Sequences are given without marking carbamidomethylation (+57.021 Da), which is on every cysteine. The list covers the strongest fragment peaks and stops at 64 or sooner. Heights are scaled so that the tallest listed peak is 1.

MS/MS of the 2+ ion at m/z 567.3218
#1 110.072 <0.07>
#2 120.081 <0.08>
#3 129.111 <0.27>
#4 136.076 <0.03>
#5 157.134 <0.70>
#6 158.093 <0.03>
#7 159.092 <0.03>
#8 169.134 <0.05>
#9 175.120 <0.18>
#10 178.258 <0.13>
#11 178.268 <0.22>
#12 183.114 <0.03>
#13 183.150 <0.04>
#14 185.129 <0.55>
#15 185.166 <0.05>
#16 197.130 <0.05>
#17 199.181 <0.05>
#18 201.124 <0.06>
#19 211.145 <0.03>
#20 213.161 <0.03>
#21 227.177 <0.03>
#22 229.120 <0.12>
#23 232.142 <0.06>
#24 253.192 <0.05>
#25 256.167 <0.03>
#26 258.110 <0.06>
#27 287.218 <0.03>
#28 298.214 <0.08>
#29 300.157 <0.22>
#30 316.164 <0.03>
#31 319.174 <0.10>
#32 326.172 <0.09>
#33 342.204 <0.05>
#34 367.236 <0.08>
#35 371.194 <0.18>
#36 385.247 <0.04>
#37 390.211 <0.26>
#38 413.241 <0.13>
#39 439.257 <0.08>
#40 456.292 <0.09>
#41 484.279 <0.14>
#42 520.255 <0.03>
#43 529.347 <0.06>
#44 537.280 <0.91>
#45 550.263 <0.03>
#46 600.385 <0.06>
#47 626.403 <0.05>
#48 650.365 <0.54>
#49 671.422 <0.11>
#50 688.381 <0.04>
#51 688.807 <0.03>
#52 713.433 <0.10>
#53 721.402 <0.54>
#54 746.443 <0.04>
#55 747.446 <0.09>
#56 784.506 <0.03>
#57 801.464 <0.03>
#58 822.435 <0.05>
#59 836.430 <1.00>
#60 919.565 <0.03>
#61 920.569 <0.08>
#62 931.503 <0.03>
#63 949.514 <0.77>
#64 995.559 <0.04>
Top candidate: ALLDAIFASGR - 99%
Mods: none
Molecular formula: C51H84N14O15
Monoisotopic mass: 1132.6241 Da
Precursor mass error: +4.4 ppm
Backbone bonds with an ion: 9 of 10
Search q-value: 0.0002
Protein: DNA gyrase subunit B (gyrB, Q2KE90)
Position in protein: 728-738
Taxon: Rhizobium etli
Observed mass: 1132.629 Da
Peak assignments:
#1 110.072 <0.07> (unassigned)
#2 120.081 <0.08> (Imm-F)
#3 129.111 <0.27> (unassigned)
#4 136.076 <0.03> (unassigned)
#5 157.134 <0.70> (a2)
#6 158.093 <0.03> (y1-NH3)
#7 159.092 <0.03> (unassigned)
#8 169.134 <0.05> (unassigned)
#9 175.120 <0.18> (y1)
#10 178.258 <0.13> (unassigned)
#11 178.268 <0.22> (unassigned)
#12 183.114 <0.03> (unassigned)
#13 183.150 <0.04> (unassigned)
#14 185.129 <0.55> (b2)
#15 185.166 <0.05> (unassigned)
#16 197.130 <0.05> (unassigned)
#17 199.181 <0.05> (LL-CO internal)
#18 201.124 <0.06> (LD-CO internal)
#19 211.145 <0.03> (unassigned)
#20 213.161 <0.03> (unassigned)
#21 227.177 <0.03> (LL internal)
#22 229.120 <0.12> (LD internal)
#23 232.142 <0.06> (y2)
#24 253.192 <0.05> (unassigned)
#25 256.167 <0.03> (unassigned)
#26 258.110 <0.06> (unassigned)
#27 287.218 <0.03> (unassigned)
#28 298.214 <0.08> (b3)
#29 300.157 <0.22> (LDA internal)
#30 316.164 <0.03> (unassigned)
#31 319.174 <0.10> (y3)
#32 326.172 <0.09> (unassigned)
#33 342.204 <0.05> (LLD internal)
#34 367.236 <0.08> (unassigned)
#35 371.194 <0.18> (unassigned)
#36 385.247 <0.04> (a4)
#37 390.211 <0.26> (y4)
#38 413.241 <0.13> (b4)
#39 439.257 <0.08> (unassigned)
#40 456.292 <0.09> (unassigned)
#41 484.279 <0.14> (b5)
#42 520.255 <0.03> (y5-NH3)
#43 529.347 <0.06> (unassigned)
#44 537.280 <0.91> (y5)
#45 550.263 <0.03> (unassigned)
#46 600.385 <0.06> (unassigned)
#47 626.403 <0.05> (unassigned)
#48 650.365 <0.54> (y6)
#49 671.422 <0.11> (unassigned)
#50 688.381 <0.04> (unassigned)
#51 688.807 <0.03> (unassigned)
#52 713.433 <0.10> (unassigned)
#53 721.402 <0.54> (y7)
#54 746.443 <0.04> (unassigned)
#55 747.446 <0.09> (unassigned)
#56 784.506 <0.03> (unassigned)
#57 801.464 <0.03> (unassigned)
#58 822.435 <0.05> (unassigned)
#59 836.430 <1.00> (y8)
#60 919.565 <0.03> (unassigned)
#61 920.569 <0.08> (unassigned)
#62 931.503 <0.03> (y9-H2O)
#63 949.514 <0.77> (y9)
#64 995.559 <0.04> (unassigned)

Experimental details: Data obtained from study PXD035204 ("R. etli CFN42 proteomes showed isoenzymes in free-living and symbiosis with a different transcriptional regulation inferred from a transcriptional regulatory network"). This sample is of Rhizobium etli CFN 42 origin. Experimental condition: strain: CFN42; material: bacteroids from root nodules; setting: symbiosis with Phaseolus vulgaris; time: 18 days post-inoculation. Proteolytic enzyme: trypsin. The peptide ions were fragmented by HCD; the mass spectrometer was LTQ.